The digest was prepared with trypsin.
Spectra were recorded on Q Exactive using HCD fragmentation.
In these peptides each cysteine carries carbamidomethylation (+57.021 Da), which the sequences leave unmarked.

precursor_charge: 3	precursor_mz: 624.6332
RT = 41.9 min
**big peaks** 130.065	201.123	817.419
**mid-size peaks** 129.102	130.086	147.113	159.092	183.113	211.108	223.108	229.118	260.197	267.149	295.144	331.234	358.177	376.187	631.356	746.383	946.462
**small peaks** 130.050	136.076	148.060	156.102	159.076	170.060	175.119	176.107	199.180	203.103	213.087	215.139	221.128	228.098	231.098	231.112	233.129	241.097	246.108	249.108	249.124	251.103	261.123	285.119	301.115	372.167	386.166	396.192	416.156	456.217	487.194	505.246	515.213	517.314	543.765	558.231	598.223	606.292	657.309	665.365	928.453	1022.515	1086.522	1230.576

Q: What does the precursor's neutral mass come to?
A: With 1.00728 as the proton mass, (m/z − 1.00728) × 3 = 1870.878 Da.

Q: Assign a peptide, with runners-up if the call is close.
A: EVFFTGSGTEADNWAIK (confident)

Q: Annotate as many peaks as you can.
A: 147.11: y1, 260.20: y2, 331.23: y3, 517.31: y4, 631.36: y5, 746.38: y6, 817.42: y7, 946.46: y8, 229.12: b2, 376.19: b3, 129.10: y1-H2O, 130.09: y1-NH3, 928.45: y8-H2O, 1086.52: y10-H2O, 543.77: y10-H2O^2+, 1230.58: y12-H2O, 211.11: b2-H2O, 358.18: b3-H2O, 505.25: b4-H2O, 606.29: b5-H2O, 201.12: a2, 159.08: internal-TG, 203.10: internal-TE-CO, 213.09: internal-TE-H2O, 221.13: internal-FT-CO, 228.10: internal-TGS-H2O, 231.10: internal-TE, 231.11: internal-FT-H2O, 246.11: internal-TGS, 249.12: internal-FT, 267.15: internal-FF-CO, 295.14: internal-FF, 301.12: internal-ADN, 372.17: internal-NWA, 396.19: internal-FFT, 416.16: internal-DNW, 487.19: internal-ADNW, 159.09: W immonium

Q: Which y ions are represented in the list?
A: y1, y2, y3, y4, y5, y6, y7 and y8.

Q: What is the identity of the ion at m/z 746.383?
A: The signal at m/z 746.383 corresponds to y6, namely the last 6 residues (DNWAIK), charge 1+.

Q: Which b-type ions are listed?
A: b2 and b3.